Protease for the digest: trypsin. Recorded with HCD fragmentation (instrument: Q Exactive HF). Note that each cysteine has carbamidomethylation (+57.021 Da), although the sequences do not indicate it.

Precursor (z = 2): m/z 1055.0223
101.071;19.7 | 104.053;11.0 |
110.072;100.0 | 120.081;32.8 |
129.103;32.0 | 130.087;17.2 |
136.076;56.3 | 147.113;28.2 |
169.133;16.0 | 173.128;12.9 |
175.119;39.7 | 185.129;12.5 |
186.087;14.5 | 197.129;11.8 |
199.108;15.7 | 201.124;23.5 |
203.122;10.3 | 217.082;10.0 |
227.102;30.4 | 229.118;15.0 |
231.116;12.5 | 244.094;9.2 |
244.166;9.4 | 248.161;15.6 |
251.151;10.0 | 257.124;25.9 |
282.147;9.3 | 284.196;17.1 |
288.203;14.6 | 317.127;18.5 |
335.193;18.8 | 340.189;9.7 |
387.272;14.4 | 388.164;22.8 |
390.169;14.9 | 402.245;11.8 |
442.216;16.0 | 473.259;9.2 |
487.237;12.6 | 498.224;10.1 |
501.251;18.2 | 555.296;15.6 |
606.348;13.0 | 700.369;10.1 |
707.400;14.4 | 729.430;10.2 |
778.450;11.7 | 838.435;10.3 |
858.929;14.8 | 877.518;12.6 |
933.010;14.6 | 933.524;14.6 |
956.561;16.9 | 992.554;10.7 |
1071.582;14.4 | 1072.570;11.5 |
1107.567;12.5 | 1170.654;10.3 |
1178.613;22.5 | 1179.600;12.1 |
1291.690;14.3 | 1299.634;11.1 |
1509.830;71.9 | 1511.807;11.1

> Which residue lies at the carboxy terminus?
R (arginine).

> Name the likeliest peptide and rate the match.
DLDTASSQLADDVYEVVLR, 99%

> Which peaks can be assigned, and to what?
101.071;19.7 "imm(Q)" | 104.053;11.0 "unknown" |
110.072;100.0 "unknown" | 120.081;32.8 "unknown" |
129.103;32.0 "unknown" | 130.087;17.2 "unknown" |
136.076;56.3 "imm(Y)" | 147.113;28.2 "unknown" |
169.133;16.0 "unknown" | 173.128;12.9 "unknown" |
175.119;39.7 "y1" | 185.129;12.5 "unknown" |
186.087;14.5 "unknown" | 197.129;11.8 "unknown" |
199.108;15.7 "unknown" | 201.124;23.5 "a2" |
203.122;10.3 "unknown" | 217.082;10.0 "unknown" |
227.102;30.4 "unknown" | 229.118;15.0 "b2" |
231.116;12.5 "unknown" | 244.094;9.2 "unknown" |
244.166;9.4 "unknown" | 248.161;15.6 "unknown" |
251.151;10.0 "unknown" | 257.124;25.9 "unknown" |
282.147;9.3 "unknown" | 284.196;17.1 "unknown" |
288.203;14.6 "y2" | 317.127;18.5 "unknown" |
335.193;18.8 "unknown" | 340.189;9.7 "unknown" |
387.272;14.4 "y3" | 388.164;22.8 "unknown" |
390.169;14.9 "unknown" | 402.245;11.8 "unknown" |
442.216;16.0 "unknown" | 473.259;9.2 "unknown" |
487.237;12.6 "unknown" | 498.224;10.1 "b5-H2O" |
501.251;18.2 "unknown" | 555.296;15.6 "unknown" |
606.348;13.0 "unknown" | 700.369;10.1 "unknown" |
707.400;14.4 "unknown" | 729.430;10.2 "unknown" |
778.450;11.7 "y6" | 838.435;10.3 "unknown" |
858.929;14.8 "unknown" | 877.518;12.6 "y7" |
933.010;14.6 "unknown" | 933.524;14.6 "unknown" |
956.561;16.9 "unknown" | 992.554;10.7 "y8" |
1071.582;14.4 "unknown" | 1072.570;11.5 "unknown" |
1107.567;12.5 "y9" | 1170.654;10.3 "unknown" |
1178.613;22.5 "y10" | 1179.600;12.1 "unknown" |
1291.690;14.3 "y11" | 1299.634;11.1 "unknown" |
1509.830;71.9 "unknown" | 1511.807;11.1 "unknown"

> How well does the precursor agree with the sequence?
Taking 1055.0209 as the calculated m/z, the error equals +1.3 ppm.